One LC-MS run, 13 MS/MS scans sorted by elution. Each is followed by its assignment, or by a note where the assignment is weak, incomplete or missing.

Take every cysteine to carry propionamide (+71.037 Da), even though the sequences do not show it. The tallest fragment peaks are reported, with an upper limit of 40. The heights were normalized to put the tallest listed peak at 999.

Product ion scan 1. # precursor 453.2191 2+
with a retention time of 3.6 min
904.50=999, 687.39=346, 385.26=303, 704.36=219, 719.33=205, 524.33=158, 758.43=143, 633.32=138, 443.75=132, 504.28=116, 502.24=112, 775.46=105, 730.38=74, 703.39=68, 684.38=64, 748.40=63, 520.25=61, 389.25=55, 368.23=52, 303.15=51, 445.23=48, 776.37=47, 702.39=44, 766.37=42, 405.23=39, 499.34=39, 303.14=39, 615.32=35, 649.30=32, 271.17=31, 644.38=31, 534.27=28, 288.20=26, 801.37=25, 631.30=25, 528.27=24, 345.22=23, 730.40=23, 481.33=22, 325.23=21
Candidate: SNAEDTLR
Reliability: 95%
Alternatives: none close
Modified residues: none
Theoretical neutral mass: 904.4250 Da
Bond coverage: 5 of 7
Source protein: Plectin (PLEC, Q15149)
Fragment matches: 271.17 -> y2-NH3 | 288.20 -> y2 | 389.25 -> y3 | 504.28 -> y4 | 615.32 -> y5-H2O | 633.32 -> y5 | 704.36 -> y6 | 801.37 -> y7-NH3

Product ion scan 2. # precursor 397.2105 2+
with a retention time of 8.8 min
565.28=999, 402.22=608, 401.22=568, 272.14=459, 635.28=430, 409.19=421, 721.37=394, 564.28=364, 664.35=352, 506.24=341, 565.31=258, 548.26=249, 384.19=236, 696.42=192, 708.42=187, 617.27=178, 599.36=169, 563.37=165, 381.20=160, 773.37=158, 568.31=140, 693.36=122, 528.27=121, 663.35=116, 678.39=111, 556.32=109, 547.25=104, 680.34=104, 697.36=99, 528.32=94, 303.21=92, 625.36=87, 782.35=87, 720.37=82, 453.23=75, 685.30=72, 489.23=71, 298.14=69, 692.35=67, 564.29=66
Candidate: no peptide assigned

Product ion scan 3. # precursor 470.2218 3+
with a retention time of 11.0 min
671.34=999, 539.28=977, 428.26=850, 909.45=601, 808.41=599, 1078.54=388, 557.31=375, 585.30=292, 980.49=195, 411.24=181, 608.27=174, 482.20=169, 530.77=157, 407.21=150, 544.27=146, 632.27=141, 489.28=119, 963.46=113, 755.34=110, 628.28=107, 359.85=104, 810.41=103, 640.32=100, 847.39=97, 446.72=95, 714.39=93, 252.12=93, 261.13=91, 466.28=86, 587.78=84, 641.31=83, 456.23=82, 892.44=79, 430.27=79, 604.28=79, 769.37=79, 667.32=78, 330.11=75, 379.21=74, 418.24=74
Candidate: not identified

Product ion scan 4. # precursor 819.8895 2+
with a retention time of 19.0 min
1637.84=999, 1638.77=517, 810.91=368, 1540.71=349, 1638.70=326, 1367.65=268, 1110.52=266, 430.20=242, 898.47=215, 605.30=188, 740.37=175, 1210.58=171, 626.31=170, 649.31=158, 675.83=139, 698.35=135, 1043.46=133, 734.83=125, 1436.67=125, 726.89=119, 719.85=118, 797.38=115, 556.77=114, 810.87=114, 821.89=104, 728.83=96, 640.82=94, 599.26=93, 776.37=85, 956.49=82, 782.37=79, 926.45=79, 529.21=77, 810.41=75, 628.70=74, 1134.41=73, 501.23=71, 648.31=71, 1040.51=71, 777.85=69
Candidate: no reliable match

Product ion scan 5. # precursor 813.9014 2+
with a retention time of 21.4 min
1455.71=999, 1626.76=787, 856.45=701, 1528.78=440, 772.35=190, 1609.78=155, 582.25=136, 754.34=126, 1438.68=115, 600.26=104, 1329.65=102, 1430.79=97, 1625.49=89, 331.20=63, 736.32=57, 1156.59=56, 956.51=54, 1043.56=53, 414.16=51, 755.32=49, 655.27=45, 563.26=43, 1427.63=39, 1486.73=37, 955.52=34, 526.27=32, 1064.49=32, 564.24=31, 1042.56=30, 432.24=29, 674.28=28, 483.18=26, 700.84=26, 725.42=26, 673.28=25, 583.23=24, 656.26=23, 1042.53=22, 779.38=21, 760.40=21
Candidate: no peptide assigned

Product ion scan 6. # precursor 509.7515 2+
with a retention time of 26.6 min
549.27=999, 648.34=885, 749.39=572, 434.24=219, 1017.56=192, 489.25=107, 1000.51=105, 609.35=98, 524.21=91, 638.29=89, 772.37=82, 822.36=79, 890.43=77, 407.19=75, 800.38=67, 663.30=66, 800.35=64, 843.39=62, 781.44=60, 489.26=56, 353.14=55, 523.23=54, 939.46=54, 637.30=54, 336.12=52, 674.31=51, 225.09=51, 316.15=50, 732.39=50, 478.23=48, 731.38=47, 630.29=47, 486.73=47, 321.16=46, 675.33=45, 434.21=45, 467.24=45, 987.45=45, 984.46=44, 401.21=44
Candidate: no confident match

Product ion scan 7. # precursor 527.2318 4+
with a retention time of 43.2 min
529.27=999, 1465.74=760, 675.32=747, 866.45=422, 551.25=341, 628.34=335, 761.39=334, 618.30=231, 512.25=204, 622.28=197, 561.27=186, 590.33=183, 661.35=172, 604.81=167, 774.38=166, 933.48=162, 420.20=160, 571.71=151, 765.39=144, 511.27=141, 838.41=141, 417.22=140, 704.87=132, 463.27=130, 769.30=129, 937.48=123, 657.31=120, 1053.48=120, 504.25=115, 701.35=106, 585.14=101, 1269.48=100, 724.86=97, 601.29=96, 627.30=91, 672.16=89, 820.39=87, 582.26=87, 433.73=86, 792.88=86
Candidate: no confident match

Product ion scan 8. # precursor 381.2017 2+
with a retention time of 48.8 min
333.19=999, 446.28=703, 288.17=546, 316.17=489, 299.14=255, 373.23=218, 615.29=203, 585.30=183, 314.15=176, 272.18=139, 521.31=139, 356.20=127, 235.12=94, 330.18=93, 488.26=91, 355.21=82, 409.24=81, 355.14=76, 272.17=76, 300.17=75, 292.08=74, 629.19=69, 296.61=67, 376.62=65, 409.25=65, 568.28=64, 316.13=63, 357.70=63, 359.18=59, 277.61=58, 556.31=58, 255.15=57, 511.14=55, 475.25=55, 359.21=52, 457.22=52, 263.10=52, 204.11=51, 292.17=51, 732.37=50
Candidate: no reliable match

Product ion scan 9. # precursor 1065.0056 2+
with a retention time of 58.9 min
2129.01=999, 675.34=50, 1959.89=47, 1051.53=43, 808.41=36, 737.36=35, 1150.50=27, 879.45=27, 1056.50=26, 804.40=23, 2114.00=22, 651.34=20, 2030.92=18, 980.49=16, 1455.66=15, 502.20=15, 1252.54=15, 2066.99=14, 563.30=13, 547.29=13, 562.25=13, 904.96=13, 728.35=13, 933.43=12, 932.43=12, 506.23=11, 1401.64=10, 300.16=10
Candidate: no peptide assigned

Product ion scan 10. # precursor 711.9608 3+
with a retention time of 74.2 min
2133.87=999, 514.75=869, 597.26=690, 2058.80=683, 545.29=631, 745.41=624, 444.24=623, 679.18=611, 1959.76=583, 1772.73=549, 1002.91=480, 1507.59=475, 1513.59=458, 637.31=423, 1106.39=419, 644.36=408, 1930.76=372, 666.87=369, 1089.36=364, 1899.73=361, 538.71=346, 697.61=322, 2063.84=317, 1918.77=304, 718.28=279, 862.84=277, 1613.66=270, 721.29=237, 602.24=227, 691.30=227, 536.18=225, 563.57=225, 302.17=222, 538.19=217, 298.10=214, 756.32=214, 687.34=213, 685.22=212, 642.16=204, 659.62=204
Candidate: unidentified

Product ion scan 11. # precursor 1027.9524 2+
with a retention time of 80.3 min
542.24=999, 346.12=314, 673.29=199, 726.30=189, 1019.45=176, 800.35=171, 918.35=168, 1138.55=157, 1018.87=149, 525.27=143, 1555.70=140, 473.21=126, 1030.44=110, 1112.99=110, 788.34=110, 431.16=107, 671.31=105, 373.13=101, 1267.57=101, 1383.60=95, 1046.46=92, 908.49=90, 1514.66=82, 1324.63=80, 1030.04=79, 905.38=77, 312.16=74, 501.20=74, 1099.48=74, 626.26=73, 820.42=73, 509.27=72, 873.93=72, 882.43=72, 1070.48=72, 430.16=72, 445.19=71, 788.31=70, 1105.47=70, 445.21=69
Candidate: unidentified

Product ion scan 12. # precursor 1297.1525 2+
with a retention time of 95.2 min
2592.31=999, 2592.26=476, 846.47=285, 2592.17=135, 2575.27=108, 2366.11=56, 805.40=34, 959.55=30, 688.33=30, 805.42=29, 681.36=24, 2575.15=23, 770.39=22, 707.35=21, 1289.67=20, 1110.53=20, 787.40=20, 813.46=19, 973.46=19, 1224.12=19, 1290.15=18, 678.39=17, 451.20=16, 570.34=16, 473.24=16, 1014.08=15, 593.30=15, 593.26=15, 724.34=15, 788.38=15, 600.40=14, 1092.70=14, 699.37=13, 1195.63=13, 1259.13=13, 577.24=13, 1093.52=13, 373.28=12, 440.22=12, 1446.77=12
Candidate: unidentified

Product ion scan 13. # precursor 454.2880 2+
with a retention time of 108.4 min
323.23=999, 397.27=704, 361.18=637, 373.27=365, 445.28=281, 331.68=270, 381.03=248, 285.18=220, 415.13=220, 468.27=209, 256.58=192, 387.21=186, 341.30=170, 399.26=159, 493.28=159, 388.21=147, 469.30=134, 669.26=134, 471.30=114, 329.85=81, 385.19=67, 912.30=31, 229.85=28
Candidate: none found

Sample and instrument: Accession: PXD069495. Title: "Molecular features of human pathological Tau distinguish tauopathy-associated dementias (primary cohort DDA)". The origin of the sample is Homo sapiens. Conditions of this sample: material: cerebral cortex; clinical group: chronic traumatic encephalopathy; extract: sarkosyl-insoluble fraction. Protease used: trypsin. Instrument = timsTOF Pro.